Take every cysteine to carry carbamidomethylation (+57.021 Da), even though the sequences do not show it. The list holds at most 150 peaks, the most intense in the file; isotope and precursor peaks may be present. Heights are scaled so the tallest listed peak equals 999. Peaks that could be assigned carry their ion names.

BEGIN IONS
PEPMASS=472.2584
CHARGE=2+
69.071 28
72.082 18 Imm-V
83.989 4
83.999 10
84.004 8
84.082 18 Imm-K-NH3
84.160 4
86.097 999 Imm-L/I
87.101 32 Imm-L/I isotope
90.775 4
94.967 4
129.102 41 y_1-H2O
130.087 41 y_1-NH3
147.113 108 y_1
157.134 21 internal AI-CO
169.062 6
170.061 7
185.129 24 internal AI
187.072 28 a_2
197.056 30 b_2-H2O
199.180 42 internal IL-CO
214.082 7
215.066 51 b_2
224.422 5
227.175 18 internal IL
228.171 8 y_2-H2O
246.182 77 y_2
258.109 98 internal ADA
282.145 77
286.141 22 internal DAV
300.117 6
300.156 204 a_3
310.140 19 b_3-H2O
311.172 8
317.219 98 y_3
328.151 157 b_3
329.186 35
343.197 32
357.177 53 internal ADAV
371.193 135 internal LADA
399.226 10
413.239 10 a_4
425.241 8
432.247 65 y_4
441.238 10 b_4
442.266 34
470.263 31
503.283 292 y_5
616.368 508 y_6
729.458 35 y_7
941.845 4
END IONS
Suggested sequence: [Formyl]-DAILADAVK
Confidence: fairly confident
Runners-up: none in contention
Intensity explained: 91%
Bond coverage: 7 of 8
Protein: Pyruvate carboxylase (SMACR_05967, A0A8S8ZUM7)
Neutral mass: 942.502 Da

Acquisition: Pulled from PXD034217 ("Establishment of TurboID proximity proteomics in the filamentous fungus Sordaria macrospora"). Source species: Sordaria macrospora. The peptides come from proteins digested with trypsin. The data come from Q Exactive HF. Processing: isotope clusters collapsed and converted to charge 1; other peaks left as measured.